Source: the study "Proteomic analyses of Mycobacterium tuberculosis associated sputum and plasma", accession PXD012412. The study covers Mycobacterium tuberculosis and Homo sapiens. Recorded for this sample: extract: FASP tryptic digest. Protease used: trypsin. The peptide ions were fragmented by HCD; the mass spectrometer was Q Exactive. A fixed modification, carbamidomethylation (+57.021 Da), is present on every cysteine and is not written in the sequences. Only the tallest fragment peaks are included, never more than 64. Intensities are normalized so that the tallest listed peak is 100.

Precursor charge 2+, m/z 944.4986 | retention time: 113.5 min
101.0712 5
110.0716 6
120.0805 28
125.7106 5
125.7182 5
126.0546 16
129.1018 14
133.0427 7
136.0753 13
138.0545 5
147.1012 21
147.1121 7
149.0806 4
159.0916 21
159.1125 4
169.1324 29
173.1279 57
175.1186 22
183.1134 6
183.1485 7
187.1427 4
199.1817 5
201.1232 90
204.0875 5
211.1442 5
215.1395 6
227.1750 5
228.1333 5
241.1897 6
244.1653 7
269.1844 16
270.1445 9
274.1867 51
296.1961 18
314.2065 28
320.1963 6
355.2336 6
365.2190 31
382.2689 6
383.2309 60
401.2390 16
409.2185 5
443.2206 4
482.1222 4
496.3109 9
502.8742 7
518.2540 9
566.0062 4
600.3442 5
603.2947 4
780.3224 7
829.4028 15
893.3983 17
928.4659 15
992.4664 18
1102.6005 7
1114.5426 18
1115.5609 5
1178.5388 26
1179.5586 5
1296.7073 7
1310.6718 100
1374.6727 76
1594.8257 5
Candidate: SLLSLPVWVLM(+15.99)DEDVR (confidence 0.99)
Modified residues: oxidation on M11
Precursor error: +0.8 ppm
Matched intensity: 68%
Bonds covered: 11 of 15
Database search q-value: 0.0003
Protein's organism: Homo sapiens
Order not shown by the fragments: S1-L2, P6-V7, M11-D12, E13-D14
What each peak is: 175.1186: y1, 274.1867: y2, 518.2540: y4, 780.3224: y6, 893.3983: y7, 992.4664: y8, 1178.5388: y9, 1374.6727: y11, 201.1232: b2, 314.2065: b3, 401.2390: b4, 829.4028: y7-CH4SO, 928.4659: y8-CH4SO, 1114.5426: y9-CH4SO, 1310.6718: y11-CH4SO, 183.1134: b2-H2O, 296.1961: b3-H2O, 383.2309: b4-H2O, 496.3109: b5-H2O, 173.1279: a2, 183.1485: int(LP-CO), 199.1817: int(LL-CO), 211.1442: int(LP), 227.1750: int(LL), 159.0916: Imm-W